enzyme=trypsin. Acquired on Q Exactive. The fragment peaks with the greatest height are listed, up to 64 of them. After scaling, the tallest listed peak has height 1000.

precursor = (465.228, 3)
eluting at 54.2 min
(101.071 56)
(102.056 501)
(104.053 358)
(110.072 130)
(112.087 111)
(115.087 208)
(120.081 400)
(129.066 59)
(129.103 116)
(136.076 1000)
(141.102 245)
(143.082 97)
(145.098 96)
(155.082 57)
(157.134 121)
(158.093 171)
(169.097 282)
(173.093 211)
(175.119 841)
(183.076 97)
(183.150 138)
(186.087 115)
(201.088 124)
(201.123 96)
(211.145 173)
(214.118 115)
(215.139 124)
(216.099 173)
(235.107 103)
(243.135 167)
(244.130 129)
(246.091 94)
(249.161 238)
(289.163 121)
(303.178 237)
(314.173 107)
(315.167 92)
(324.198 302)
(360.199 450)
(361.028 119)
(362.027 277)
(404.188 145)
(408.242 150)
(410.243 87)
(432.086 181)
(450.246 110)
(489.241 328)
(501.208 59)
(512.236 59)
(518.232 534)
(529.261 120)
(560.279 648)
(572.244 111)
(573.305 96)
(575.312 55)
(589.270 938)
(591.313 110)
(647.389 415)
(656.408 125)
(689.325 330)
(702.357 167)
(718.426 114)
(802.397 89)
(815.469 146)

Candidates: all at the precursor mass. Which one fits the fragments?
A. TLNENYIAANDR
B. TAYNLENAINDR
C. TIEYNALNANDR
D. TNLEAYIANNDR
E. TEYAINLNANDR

TNLEAYIANNDR, candidate D. Matched b and y ions by option: 3 for A, 4 for B, 5 for C, 7 for D and 4 for E.

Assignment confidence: 99%
Annotation: 136.076 -> imm. Y; 589.270 -> y5; 175.119 -> y1; 518.232 -> y4; 102.056 -> imm. E; 216.099 -> b2; 158.093 -> y1-NH3; 702.357 -> y6; 404.188 -> y3; 529.261 -> b5; 572.244 -> y5-NH3; 112.087 -> imm. R-NH3; 314.173 -> LEA internal; 512.236 -> b5-NH3; 501.208 -> y4-NH3